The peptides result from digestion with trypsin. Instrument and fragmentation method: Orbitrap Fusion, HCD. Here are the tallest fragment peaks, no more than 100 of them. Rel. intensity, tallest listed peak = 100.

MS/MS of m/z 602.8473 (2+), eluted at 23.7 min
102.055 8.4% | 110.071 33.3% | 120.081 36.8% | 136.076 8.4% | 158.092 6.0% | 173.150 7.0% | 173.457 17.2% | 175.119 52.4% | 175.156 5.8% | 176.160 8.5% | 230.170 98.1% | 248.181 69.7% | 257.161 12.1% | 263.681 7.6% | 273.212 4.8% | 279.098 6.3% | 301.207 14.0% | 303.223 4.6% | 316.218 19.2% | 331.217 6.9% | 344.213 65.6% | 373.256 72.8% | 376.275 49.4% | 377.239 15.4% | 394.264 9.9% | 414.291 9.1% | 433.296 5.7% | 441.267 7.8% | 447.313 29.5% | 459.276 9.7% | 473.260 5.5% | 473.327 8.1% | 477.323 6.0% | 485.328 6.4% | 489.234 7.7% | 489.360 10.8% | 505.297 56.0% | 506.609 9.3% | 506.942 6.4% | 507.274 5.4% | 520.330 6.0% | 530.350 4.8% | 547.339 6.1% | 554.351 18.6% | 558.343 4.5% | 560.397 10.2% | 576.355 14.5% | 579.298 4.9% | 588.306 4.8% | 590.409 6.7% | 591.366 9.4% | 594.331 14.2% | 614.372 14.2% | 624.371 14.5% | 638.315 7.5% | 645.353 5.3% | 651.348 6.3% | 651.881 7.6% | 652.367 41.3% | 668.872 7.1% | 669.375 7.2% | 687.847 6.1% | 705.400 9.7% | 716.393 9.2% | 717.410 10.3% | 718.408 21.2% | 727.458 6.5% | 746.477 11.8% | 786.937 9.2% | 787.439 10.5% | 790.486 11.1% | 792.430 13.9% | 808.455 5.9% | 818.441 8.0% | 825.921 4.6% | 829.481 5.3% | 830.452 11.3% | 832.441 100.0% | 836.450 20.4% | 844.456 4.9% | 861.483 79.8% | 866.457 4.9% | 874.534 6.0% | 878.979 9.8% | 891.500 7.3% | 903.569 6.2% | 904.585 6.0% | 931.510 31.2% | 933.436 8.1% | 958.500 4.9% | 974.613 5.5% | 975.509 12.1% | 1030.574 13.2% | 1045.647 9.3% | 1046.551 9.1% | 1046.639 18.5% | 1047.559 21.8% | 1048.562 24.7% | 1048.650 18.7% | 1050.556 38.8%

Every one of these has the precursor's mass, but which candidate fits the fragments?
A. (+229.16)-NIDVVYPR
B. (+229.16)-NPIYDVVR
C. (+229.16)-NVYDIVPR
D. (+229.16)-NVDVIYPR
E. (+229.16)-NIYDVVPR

Candidate B. b and y ions matched to peaks: 4 for A, 11 for B, 4 for C, 4 for D and 4 for E.

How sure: 99%
Marked peaks: 136.076: imm. Y, 158.092: y1-NH3, 175.119: y1, 230.170: tag ion, 257.161: y2-NH3, 316.218: a1, 344.213: b1, 373.256: y3, 441.267: b2, 489.234: internal PIYD, 554.351: b3, 588.306: internal PIYDV, 594.331: p-NH3++, 651.348: y5, 717.410: b4, 832.441: b5, 844.456: y7-NH3, 861.483: y7, 931.510: b6, 1030.574: b7